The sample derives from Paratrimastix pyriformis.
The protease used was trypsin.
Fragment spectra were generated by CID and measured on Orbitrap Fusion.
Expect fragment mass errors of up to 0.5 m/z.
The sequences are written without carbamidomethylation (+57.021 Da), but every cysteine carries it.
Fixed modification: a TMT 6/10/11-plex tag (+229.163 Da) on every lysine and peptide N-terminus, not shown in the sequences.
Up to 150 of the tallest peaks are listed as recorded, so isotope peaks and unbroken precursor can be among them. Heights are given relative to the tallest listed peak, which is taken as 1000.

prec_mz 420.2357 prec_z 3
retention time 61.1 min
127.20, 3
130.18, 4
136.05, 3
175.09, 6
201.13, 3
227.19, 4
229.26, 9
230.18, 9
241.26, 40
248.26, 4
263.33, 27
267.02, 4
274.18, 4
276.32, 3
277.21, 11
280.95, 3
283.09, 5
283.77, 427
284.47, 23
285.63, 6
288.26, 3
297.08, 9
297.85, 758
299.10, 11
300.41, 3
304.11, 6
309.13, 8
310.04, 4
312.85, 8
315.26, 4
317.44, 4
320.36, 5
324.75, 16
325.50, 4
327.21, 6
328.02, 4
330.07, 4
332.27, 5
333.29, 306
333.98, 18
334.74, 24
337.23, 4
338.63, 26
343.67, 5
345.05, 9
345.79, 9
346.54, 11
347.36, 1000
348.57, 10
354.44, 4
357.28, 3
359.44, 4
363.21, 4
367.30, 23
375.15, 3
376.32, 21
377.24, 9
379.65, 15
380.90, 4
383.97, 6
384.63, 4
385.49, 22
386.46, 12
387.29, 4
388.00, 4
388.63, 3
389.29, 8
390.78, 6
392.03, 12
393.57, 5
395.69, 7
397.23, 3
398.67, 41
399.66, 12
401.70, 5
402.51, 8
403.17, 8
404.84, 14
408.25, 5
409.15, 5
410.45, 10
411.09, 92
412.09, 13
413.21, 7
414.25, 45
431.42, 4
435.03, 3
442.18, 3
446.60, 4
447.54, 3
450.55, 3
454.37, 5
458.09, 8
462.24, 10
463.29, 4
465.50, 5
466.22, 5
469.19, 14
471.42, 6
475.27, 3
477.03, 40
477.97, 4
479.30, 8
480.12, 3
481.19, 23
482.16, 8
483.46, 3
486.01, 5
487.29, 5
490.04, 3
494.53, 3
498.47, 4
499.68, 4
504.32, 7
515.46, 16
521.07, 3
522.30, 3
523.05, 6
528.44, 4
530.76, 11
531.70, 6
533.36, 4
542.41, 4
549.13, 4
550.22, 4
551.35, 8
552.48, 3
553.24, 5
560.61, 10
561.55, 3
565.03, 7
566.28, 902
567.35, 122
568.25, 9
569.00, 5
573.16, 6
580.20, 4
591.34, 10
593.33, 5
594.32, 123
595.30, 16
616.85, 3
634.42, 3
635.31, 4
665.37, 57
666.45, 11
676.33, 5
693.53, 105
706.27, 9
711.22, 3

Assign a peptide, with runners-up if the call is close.
1. HNLVPMYR | very strong

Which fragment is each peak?
b2^2 = 241.26 | y4^2 = 283.77 | b3^2 = 297.85 | y5^2 = 333.29 | b4^2 = 347.36 | b1 = 367.30 | b2 = 481.19 | b2 13C = 482.16 | y4 = 566.28 | y4 13C = 567.35 | b3 = 594.32 | b3 13C = 595.30 | y5 = 665.37 | y5 13C = 666.45 | b4 = 693.53